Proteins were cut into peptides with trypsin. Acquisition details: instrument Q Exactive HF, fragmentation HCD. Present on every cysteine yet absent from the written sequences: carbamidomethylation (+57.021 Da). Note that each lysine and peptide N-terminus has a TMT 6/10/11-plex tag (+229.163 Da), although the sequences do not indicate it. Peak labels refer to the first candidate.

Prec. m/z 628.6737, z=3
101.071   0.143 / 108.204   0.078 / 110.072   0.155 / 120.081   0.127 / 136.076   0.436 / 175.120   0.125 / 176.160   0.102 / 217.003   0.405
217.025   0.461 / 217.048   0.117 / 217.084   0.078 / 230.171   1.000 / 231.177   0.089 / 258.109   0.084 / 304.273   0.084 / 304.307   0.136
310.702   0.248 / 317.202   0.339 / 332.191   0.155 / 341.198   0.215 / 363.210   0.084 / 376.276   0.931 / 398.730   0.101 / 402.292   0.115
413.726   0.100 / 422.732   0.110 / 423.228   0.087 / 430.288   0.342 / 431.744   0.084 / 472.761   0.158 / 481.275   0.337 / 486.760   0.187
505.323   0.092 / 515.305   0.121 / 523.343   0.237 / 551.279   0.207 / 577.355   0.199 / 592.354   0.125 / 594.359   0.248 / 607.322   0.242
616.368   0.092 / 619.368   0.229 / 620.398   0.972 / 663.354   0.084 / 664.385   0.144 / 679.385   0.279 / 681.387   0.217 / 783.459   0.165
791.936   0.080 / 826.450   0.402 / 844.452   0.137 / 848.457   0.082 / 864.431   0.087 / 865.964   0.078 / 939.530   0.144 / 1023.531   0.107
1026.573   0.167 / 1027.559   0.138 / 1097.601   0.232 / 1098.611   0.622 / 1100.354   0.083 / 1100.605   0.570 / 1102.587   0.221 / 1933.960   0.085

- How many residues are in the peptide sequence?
  Peptide length = 11 residues.

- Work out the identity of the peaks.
  376.276 y1 +K; 523.343 y2 +F; 620.398 y3 +P; 310.702 y3(2+); 783.459 y4 +Y; 481.275 b2 +NH; 594.359 b3 +I; 681.387 b4 +S; 341.198 b4(2+); 844.452 b5 +Y; 422.732 b5(2+); 486.760 b6(2+) +Q; 551.279 b7(2+) +E; 1023.531 y6-17; 332.191 b4-18(2+); 826.450 b5-18; 413.726 b5-18(2+); 258.109 QE internal; 101.071 Q immonium; 110.072 H immonium; 120.081 F immonium; 136.076 Y immonium; 230.171 intact tag

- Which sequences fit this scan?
    NHISYQEYPFK - very strong, 99%
Another precursor seems to contribute: SIFSSEK, 2+, precursor 628.37. Ions: 430.288 b2; 505.323 y2; 577.355 b3; 592.354 y3; 664.385 b4; 679.385 y4